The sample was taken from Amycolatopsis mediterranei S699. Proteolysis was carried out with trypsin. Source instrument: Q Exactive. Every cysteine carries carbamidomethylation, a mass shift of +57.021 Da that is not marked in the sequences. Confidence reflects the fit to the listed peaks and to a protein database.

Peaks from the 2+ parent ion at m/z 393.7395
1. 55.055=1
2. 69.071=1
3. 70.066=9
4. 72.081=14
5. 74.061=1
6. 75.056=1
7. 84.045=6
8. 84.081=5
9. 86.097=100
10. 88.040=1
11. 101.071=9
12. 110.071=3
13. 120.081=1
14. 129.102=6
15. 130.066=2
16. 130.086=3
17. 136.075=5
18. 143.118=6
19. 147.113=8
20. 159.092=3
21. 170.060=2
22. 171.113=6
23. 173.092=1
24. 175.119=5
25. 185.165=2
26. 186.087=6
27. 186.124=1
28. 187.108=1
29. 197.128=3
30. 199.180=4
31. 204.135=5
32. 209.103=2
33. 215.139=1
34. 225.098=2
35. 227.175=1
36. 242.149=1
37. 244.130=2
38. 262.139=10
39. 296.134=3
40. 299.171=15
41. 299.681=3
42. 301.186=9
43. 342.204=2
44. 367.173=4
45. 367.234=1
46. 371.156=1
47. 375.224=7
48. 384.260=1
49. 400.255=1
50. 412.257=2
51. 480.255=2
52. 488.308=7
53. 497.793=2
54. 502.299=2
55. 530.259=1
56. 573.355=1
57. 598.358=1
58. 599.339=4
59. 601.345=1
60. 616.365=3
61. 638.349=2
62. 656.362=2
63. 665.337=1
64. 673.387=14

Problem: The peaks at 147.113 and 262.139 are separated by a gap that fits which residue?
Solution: A gap of 115.026 fits aspartate (D), residue mass 115.027.

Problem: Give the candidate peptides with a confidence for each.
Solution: LGQLIDK
Confidence in the match: 0.99

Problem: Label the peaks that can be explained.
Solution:
86.10  imm(L/I)
299.17  b3
673.39  y6
262.14  y2
101.07  imm(Q)
147.11  y1
488.31  y4
375.22  y3
143.12  a2
171.11  b2
186.09  internal GQ
84.05  imm(Q-NH3)
129.10  y1-H2O
84.08  imm(K-NH3)
199.18  internal LI-CO
599.34  y5-NH3
130.09  y1-NH3
616.37  y5
299.68  y5-H2O 2+
412.26  b4
342.20  internal LID
244.13  y2-H2O
656.36  y6-NH3
384.26  a4
227.18  internal LI
88.04  imm(D)
242.15  internal QL
598.36  y5-H2O

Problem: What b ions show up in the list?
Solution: b2, b3 and b4.

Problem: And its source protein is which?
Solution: Uncharacterized protein (RAM_00165, A0A9R0NQ29), residues 139 to 145.

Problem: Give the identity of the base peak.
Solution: m/z: 86.097 | Ion: imm(L/I) | Description: the immonium ion of leucine or isoleucine

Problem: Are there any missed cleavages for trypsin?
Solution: It has none.